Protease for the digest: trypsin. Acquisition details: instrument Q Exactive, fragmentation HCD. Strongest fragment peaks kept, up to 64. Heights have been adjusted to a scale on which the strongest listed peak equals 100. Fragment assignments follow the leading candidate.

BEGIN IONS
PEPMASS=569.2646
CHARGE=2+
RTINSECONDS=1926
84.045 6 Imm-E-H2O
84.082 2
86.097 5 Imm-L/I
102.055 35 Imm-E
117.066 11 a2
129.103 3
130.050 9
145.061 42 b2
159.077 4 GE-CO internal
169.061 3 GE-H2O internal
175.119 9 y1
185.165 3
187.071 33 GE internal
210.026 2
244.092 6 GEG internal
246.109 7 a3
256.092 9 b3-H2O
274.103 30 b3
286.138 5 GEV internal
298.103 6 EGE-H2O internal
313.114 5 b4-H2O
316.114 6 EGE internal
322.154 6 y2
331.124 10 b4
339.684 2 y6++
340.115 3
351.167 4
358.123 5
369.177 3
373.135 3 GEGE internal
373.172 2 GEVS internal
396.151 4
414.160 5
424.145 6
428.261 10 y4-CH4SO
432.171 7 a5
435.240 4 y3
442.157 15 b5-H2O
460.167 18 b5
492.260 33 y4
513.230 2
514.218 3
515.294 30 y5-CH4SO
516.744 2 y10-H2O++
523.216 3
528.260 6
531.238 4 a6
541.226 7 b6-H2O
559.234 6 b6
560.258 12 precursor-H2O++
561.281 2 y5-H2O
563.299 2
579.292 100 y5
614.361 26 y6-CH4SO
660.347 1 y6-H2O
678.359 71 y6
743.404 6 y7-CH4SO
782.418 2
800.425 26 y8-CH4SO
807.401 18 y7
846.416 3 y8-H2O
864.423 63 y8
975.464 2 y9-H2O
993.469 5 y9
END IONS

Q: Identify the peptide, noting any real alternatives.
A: SGEGEVSGLM(ox)R (99%)

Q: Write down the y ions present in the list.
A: y1, y2, y3, y4, y5, y6, y7, y8 and y9.

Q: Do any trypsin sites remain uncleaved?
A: No.

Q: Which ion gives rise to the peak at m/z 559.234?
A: Identity of m/z 559.234: b6 - the first 6 residues (SGEGEV), charge 1+.

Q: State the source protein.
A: Transcription intermediary factor 1-beta (TRIM28, Q13263), residues 473 to 483.